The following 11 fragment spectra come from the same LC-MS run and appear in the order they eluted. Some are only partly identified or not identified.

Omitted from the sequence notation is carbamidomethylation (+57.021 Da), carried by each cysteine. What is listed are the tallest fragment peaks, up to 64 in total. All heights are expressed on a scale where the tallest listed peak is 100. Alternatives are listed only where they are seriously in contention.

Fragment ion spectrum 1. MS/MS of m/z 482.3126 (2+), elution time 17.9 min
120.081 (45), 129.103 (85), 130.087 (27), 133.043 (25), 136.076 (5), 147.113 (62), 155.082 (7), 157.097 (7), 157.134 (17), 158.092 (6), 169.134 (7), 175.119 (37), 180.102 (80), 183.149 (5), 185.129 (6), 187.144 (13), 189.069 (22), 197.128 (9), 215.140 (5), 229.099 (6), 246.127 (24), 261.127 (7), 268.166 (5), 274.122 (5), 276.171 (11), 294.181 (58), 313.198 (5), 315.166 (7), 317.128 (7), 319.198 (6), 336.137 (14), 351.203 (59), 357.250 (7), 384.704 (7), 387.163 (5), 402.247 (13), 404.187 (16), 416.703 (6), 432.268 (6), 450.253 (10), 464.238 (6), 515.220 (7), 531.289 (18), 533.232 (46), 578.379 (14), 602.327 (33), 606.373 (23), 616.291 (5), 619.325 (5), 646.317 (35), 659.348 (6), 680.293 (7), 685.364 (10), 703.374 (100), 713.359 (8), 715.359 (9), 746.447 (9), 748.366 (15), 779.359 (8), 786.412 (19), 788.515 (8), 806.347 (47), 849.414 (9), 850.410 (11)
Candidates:
#1 VGRPPVPLK isolated at M+1 (fair)
Neutral mass: 962.611 Da (M+1 peak)
Annotation: 147.113 is y1, 357.250 is y3, 157.097 is b2, 313.198 is b3, 606.373 is b6, 130.087 is y1-NH3, 129.103 is a2, 578.379 is a6

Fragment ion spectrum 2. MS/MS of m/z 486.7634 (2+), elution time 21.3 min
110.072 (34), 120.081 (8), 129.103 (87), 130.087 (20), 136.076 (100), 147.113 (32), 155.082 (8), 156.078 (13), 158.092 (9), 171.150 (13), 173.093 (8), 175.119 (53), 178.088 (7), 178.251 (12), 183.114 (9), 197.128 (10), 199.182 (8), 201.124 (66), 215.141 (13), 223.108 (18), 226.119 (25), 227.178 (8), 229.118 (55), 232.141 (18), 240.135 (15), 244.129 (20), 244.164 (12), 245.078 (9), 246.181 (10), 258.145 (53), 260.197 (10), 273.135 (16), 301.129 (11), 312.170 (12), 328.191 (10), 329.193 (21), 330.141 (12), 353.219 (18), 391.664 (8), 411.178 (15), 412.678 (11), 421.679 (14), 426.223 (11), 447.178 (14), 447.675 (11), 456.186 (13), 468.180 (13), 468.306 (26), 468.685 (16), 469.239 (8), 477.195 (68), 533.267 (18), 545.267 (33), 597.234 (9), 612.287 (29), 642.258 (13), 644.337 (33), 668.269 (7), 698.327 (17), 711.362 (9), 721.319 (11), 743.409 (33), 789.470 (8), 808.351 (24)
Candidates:
#1 VEVVSEPGR isolated at M+1 (firm)
PTMs: none
Neutral mass: 971.512 Da (M+1 peak)
Annotation: 175.119 is y1, 232.141 is y2, 329.193 is y3, 545.267 is y5, 273.135 is y5^2, 644.337 is y6, 743.409 is y7, 229.118 is b2, 158.092 is y1-NH3, 312.170 is y3-NH3, 201.124 is a2

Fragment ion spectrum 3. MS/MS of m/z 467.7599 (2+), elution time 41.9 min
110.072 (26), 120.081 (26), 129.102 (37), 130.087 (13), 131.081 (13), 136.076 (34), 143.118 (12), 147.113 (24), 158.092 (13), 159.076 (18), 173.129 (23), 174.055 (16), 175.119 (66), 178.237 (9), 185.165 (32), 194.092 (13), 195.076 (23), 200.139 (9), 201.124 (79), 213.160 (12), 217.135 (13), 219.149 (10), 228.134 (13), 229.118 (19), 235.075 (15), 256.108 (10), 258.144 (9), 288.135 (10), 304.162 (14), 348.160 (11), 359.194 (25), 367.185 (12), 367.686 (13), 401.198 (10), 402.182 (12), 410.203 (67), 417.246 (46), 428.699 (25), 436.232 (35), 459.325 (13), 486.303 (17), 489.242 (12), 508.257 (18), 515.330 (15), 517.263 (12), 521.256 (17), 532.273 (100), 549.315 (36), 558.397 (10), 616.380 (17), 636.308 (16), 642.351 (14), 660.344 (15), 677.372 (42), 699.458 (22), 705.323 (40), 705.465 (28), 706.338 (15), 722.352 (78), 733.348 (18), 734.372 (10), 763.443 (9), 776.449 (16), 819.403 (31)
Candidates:
#1 SAVQLGGFR (firm)
PTMs: none
Neutral mass: 933.505 Da
Annotation: 175.119 is y1, 436.232 is y4, 549.315 is y5, 677.372 is y6, 776.449 is y7, 159.076 is b2, 258.144 is b3, 158.092 is y1-NH3, 660.344 is y6-NH3, 131.081 is a2, 120.081 is F immonium

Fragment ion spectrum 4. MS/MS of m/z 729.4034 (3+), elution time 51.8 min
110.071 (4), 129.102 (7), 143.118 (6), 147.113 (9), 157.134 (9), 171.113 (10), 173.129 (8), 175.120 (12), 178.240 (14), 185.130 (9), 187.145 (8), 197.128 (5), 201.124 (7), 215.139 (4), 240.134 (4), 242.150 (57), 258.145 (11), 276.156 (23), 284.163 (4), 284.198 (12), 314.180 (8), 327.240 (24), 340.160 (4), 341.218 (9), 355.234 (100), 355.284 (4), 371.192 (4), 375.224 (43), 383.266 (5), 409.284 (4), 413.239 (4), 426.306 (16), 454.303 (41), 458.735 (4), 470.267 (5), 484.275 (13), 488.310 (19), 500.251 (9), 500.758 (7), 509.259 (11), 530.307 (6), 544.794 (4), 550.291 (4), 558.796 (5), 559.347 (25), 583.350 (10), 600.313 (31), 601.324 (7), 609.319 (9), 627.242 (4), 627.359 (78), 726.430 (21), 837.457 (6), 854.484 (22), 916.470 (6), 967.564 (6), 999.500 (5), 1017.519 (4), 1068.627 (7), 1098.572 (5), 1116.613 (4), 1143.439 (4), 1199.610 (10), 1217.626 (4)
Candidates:
#1 ALLGHHTGETVTIQVPAGNLR isolated at M+2 (firm)
PTMs: none
Neutral mass: 2185.188 Da (M+2 peak)
Annotation: 175.120 is y1, 530.307 is y5, 627.359 is y6, 314.180 is y6^2, 726.430 is y7, 854.484 is y8, 967.564 is y9, 1068.627 is y10, 185.130 is b2, 355.234 is b4, 916.470 is b9, 458.735 is b9^2, 1017.519 is b10, 509.259 is b10^2, 558.796 is b11^2, 1217.626 is b12, 609.319 is b12^2, 837.457 is y8-NH3, 999.500 is b10-H2O, 500.251 is b10-H2O^2, 1098.572 is b11-H2O, 1199.610 is b12-H2O, 600.313 is b12-H2O^2, 157.134 is a2, 327.240 is a4, 143.118 is int. LG-CO, 171.113 is int. LG, 173.129 is int. TV-CO, 187.145 is int. TI-CO, 197.128 is int. VP, 201.124 is int. TV, 215.139 is int. TI, 242.150 is int. IQ, 284.198 is int. LLG, 340.160 is int. PAGN, 341.218 is int. IQV, 110.071 is H immonium

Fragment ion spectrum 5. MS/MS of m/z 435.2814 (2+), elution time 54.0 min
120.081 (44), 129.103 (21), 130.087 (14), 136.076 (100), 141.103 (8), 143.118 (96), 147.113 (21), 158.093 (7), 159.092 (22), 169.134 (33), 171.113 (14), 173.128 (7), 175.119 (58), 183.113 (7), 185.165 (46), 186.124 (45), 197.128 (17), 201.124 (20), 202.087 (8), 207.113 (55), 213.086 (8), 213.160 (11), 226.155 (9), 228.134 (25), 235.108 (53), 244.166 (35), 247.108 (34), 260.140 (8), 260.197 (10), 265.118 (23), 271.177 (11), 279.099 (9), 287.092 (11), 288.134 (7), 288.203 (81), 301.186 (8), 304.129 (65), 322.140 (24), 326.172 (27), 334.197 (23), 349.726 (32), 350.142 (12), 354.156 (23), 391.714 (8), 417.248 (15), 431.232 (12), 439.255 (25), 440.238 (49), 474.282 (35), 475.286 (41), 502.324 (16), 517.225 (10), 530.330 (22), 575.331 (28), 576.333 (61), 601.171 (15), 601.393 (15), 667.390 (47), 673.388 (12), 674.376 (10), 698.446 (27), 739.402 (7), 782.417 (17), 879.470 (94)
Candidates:
#1 GLPVEIIK isolated at M+1 (fair)
Neutral mass: 868.548 Da (M+1 peak)
Annotation: 147.113 is y1, 260.197 is y2, 502.324 is y4, 601.393 is y5, 698.446 is y6, 349.726 is y6^2, 171.113 is b2, 129.103 is y1-H2O, 130.087 is y1-NH3, 143.118 is a2

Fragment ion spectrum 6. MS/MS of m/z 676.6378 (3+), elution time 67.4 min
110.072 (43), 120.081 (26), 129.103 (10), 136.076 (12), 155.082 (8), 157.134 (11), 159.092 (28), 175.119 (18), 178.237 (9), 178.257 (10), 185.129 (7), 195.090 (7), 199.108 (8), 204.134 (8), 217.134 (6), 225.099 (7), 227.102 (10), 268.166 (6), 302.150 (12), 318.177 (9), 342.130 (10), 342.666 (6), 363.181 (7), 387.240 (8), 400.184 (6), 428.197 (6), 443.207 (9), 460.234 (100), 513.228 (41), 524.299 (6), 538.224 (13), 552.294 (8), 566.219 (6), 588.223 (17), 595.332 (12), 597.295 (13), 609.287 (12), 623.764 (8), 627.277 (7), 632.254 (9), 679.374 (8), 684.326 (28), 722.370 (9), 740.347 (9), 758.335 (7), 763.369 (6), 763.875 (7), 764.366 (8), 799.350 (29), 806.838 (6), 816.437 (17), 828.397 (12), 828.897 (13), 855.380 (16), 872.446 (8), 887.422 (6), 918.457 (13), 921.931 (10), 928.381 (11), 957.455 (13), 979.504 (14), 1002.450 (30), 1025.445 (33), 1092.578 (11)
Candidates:
#1 FPGLHGMFDPEDSHPGMR isolated at M+1 (firm)
PTMs: none
Neutral mass: 2026.892 Da (M+1 peak)
Annotation: 175.119 is y1, 363.181 is y3, 460.234 is y4, 597.295 is y5, 684.326 is y6, 342.666 is y6^2, 799.350 is y7, 400.184 is y7^2, 1025.445 is y9, 513.228 is y9^2, 806.838 is y14^2, 627.277 is y17^3, 302.150 is b3, 552.294 is b5, 887.422 is b8, 1002.450 is b9, 443.207 is y4-NH3, 217.134 is a2, 524.299 is a5, 155.082 is int. PG, 195.090 is int. HG, 199.108 is int. PE-CO, 225.099 is int. SH, 227.102 is int. PE, 268.166 is int. PGL, 342.130 is int. DPE, 566.219 is int. PEDSH, 110.072 is H immonium, 120.081 is F immonium

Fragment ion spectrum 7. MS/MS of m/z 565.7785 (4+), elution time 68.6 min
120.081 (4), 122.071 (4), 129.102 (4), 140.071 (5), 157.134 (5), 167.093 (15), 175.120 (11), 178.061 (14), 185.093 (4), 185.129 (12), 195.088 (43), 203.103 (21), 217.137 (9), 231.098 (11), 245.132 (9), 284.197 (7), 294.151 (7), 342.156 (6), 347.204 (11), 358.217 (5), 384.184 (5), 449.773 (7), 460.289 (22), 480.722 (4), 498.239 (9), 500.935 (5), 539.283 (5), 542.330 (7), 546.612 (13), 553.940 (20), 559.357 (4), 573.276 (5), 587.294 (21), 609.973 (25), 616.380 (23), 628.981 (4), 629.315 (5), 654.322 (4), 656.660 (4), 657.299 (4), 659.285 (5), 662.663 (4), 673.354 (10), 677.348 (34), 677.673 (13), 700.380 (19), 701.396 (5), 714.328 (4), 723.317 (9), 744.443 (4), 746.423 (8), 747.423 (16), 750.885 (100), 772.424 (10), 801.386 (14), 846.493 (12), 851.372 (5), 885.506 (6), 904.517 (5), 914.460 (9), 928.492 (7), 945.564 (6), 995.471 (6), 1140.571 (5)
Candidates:
#1 TETTPDDIHGIVQAQGVLTAR with a calcium ion in place of two protons (+37.947 Da) (unlocalised) (good)
Neutral mass: 2259.085 Da
Annotation: 175.120 is y1, 347.204 is y3, 460.289 is y4, 559.357 is y5, 616.380 is y6, 744.443 is y7, 539.283 is y15^3, 914.460 is y17^2, 609.973 is y17^3, 677.348 is y19^3, 231.098 is b2, 659.285 is b12^2, 723.317 is b13^2, 851.372 is b16^2, 542.330 is y5-NH3, 203.103 is a2

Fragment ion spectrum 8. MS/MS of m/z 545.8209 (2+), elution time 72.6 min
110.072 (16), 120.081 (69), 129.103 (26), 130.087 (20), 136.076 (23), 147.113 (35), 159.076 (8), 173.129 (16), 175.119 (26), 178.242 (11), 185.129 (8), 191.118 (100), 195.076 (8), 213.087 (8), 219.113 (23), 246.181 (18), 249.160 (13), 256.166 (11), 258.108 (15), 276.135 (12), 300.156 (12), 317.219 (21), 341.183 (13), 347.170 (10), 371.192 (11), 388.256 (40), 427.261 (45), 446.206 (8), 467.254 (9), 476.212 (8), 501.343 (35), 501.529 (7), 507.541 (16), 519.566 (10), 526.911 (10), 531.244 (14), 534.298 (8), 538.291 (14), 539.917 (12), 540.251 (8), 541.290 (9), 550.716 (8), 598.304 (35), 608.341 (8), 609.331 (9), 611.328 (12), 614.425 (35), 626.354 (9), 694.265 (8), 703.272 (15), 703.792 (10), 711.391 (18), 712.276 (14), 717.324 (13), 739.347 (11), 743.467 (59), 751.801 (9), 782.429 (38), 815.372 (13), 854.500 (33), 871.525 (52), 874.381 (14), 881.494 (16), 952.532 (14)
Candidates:
#1 AFQEILAAVK isolated at M+1 (firm)
PTMs: none
Neutral mass: 1089.627 Da (M+1 peak)
Annotation: 147.113 is y1, 246.181 is y2, 317.219 is y3, 388.256 is y4, 501.343 is y5, 614.425 is y6, 743.467 is y7, 871.525 is y8, 219.113 is b2, 347.170 is b3, 476.212 is b4, 129.103 is y1-H2O, 130.087 is y1-NH3, 854.500 is y8-NH3, 427.261 is y8-H2O^2, 191.118 is a2, 185.129 is int. LA, 256.166 is int. LAA, 258.108 is int. QE, 276.135 is int. FQ, 371.192 is int. QEI, 120.081 is F immonium

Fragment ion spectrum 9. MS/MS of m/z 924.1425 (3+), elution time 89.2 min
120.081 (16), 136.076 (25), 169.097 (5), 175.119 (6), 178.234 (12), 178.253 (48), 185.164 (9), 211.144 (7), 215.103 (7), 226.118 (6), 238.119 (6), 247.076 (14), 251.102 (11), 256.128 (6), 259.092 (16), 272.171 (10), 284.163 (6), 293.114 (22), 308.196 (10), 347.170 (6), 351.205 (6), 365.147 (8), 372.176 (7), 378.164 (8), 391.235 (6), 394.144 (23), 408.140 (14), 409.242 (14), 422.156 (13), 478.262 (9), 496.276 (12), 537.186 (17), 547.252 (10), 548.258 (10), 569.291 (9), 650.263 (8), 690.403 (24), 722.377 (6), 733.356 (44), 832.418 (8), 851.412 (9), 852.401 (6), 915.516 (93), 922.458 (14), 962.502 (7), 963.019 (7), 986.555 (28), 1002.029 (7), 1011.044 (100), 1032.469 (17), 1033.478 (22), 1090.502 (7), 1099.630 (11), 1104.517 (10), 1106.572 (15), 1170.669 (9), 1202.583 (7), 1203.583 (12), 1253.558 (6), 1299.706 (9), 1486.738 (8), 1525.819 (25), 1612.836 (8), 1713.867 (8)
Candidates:
#1 VDYEELPPLTSPEEALAPGAPALHPR isolated at M+1 (firm)
PTMs: none
Neutral mass: 2769.406 Da (M+1 peak)
Annotation: 175.119 is y1, 272.171 is y2, 690.403 is y6, 915.516 is y9, 986.555 is y10, 1099.630 is y11, 1170.669 is y12, 1299.706 is y13, 1525.819 is y15, 1612.836 is y16, 1713.867 is y17, 962.502 is y19^2, 1011.044 is y20^2, 215.103 is b2, 378.164 is b3, 1002.029 is y20-H2O^2, 169.097 is int. AP, 211.144 is int. LP, 226.118 is int. APG, 259.092 is int. EE, 293.114 is int. YE, 308.196 is int. LPP, 372.176 is int. EEL, 408.140 is int. DYE, 409.242 is int. PPLT, 422.156 is int. YEE, 496.276 is int. PPLTS, 136.076 is Y immonium

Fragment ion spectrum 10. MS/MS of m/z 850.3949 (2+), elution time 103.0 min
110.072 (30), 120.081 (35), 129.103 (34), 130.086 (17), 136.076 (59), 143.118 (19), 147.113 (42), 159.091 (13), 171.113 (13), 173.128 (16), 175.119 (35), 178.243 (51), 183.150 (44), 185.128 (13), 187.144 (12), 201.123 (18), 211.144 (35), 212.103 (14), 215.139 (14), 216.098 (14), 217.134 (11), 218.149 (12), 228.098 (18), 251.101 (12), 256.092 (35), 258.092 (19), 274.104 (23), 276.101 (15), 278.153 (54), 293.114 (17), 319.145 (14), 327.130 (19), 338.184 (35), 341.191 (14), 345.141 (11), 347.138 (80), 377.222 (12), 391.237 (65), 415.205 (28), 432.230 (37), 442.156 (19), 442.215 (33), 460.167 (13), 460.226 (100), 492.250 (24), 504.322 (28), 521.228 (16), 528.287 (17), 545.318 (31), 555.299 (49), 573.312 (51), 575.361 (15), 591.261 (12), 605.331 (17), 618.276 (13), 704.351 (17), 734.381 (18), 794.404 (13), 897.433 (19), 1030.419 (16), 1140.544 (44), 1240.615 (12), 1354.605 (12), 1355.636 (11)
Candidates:
#1 DGTADVGWYELDVMK isolated at M+1 (firm)
PTMs: none
Neutral mass: 1698.775 Da (M+1 peak)
Annotation: 147.113 is y1, 278.153 is y2, 377.222 is y3, 492.250 is y4, 605.331 is y5, 734.381 is y6, 897.433 is y7, 1140.544 is y9, 274.104 is b3, 345.141 is b4, 460.167 is b5, 129.103 is y1-H2O, 130.086 is y1-NH3, 256.092 is b3-H2O, 327.130 is b4-H2O, 442.156 is b5-H2O, 521.228 is int. YELD, 136.076 is Y immonium, 159.091 is W immonium

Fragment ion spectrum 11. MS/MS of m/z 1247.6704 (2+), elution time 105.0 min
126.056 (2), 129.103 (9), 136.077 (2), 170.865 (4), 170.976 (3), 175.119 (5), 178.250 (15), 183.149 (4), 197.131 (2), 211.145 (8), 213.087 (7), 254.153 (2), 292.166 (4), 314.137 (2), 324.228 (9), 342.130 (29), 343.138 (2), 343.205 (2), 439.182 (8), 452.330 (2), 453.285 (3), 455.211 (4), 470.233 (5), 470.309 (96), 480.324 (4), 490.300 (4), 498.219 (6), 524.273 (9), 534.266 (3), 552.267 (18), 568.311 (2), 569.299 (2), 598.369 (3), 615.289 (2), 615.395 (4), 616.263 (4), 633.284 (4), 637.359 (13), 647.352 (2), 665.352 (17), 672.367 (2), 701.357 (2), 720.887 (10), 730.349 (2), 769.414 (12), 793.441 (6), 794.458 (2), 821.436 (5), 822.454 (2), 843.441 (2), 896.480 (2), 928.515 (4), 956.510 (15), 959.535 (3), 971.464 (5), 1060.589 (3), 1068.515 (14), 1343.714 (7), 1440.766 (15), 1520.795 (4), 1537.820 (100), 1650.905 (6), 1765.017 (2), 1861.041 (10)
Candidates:
#1 YKPDEPLLPPPWTGFIGDPVVR isolated at M+1 (firm)
PTMs: none
Neutral mass: 2493.326 Da (M+1 peak)
Annotation: 175.119 is y1, 470.309 is y4, 959.535 is y9, 1060.589 is y10, 1343.714 is y12, 672.367 is y12^2, 1440.766 is y13, 720.887 is y13^2, 1537.820 is y14, 769.414 is y14^2, 1650.905 is y15, 1861.041 is y17, 292.166 is b2, 633.284 is b5, 730.349 is b6, 956.510 is b8, 453.285 is y4-NH3, 568.311 is y5-NH3, 1520.795 is y14-NH3, 616.263 is b5-NH3, 928.515 is a8, 183.149 is int. PL-CO, 197.131 is int. PV, 211.145 is int. PL, 213.087 is int. PD, 324.228 is int. PLL, 342.130 is int. PDE, 439.182 is int. PDEP, 552.267 is int. PDEPL, 665.352 is int. PDEPLL, 136.077 is Y immonium

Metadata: This sample is of Moorella thermoacetica ATCC 39073 origin. Sample conditions: strain: ATCC 39073. Proteolysis: trypsin. MS2 spectra: HCD, acquired on Orbitrap Fusion Lumos.